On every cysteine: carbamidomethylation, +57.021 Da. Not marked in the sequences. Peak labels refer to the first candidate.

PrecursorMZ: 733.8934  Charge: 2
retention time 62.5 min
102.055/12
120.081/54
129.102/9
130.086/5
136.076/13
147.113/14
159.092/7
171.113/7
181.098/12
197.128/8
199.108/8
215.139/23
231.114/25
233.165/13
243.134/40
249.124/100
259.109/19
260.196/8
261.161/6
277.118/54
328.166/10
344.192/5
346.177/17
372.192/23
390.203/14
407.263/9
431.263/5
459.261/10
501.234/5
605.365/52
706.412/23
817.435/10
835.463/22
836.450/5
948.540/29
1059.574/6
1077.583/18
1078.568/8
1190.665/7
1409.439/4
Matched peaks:
249.124	a2
120.081	Imm-F
277.118	b2
605.365	y5
243.134	internal LE
948.540	y8
215.139	internal LE-CO
372.192	b3-H2O
706.412	y6
835.463	y7
259.109	b2-H2O
1077.583	y9
346.177	internal PTF
147.113	y1
390.203	b3
233.165	internal FL-CO
102.055	a1
181.098	internal TP-H2O
459.261	internal PTFI
328.166	internal PTF-H2O
407.263	y3
129.102	y1-H2O
260.196	y2
199.108	internal TP
171.113	internal TP-CO
1190.665	y10
261.161	internal FL
1059.574	y9-H2O
130.086	y1-NH3
501.234	b4-H2O
Likeliest peptide: EFLEIETPTFIK [99%]
Mods: none
Chemical formula: C70H107N13O21
Calculated mass: 1465.7704 Da
Bond coverage: 9 of 11
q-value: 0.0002
Source protein: Aspartate--tRNA(Asp/Asn) ligase (aspS, S6A155)
Order not fixed by the main ion series: E1-F2, P8-T9

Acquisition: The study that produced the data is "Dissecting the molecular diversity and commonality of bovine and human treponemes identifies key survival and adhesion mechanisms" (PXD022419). The sample: organism: Treponema pedis; material: cell pellet. Digestion of the proteins employed trypsin. The spectra were recorded on Q Exactive.